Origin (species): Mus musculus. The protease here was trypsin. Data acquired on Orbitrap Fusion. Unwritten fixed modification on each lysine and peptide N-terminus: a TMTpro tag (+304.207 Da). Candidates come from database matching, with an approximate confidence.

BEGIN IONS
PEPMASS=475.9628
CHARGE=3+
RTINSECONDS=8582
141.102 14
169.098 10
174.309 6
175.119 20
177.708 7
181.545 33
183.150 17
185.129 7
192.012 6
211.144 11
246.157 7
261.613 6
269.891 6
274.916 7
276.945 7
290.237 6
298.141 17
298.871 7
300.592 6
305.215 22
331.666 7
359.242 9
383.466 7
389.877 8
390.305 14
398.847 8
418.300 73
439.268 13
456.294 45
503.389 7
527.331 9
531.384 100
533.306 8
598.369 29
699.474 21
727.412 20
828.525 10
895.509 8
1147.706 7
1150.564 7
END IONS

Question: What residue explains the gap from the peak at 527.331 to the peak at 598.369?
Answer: Observed difference: 71.038. Matching residue: alanine (A). Residue mass: 71.037.

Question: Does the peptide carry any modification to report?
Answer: No modification to report.

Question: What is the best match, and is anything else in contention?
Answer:
* LLPAEAAPLAR 99%

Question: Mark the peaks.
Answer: 141.102 internal PA-CO, 169.098 internal PA, 175.119 y1, 183.150 internal LP-CO, 185.129 internal LA, 211.144 internal LP, 246.157 y2, 298.141 internal PAE, 305.215 intact tag, 359.242 y3, 390.305 a1, 418.300 b1, 439.268 y4-NH3, 456.294 y4, 503.389 a2, 527.331 y5, 531.384 b2, 598.369 y6, 699.474 b4, 727.412 y7, 828.525 b5, 895.509 y9

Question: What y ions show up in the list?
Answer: y1, y2, y3, y4, y5, y6, y7 and y9.

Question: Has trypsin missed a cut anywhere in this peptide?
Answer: It has none.